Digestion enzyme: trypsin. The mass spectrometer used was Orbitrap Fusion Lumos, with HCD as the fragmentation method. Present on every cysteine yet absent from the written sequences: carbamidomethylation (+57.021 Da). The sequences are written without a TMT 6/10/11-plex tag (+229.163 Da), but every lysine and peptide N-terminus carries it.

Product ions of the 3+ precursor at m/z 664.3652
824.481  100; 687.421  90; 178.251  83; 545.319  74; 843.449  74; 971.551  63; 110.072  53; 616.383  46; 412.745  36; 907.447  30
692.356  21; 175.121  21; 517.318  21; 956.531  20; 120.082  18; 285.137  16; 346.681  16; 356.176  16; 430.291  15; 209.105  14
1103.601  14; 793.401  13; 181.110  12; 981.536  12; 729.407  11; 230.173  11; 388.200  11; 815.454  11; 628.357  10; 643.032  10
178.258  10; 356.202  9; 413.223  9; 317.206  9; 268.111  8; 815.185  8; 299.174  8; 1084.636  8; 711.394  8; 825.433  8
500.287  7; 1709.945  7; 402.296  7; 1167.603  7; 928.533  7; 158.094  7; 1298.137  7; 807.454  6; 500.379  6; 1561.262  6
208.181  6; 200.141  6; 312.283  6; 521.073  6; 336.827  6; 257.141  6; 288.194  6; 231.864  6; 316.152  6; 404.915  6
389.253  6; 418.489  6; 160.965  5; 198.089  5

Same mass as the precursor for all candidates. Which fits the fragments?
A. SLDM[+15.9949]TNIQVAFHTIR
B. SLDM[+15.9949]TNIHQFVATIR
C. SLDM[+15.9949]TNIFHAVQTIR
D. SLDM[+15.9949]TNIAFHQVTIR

Result: C, SLDM[+15.9949]TNIFHAVQTIR.

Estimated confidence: 99%
Labelled peaks:
110.072: immonium H
120.082: immonium F
158.094: y1-NH3
175.121: y1
181.110: internal HA-CO
209.105: internal HA
230.173: intact tag
257.141: internal FH-CO
285.137: internal FH
299.174: internal AVQ
317.206: b1
356.176: internal FHA
389.253: y3
402.296: a2
412.745: y7(2+)
430.291: b2
500.287: y4-NH3
517.318: y4
545.319: b3
616.383: y5
628.357: b4-CH4SO
643.032: precursor-CH4SO(3+)
687.421: y6
692.356: b4
729.407: b5-CH4SO
793.401: b5
807.454: y7-NH3
824.481: y7
843.449: b6-CH4SO
907.447: b6
956.531: b7-CH4SO
971.551: y8
1084.636: y9
1103.601: b8-CH4SO
1167.603: b8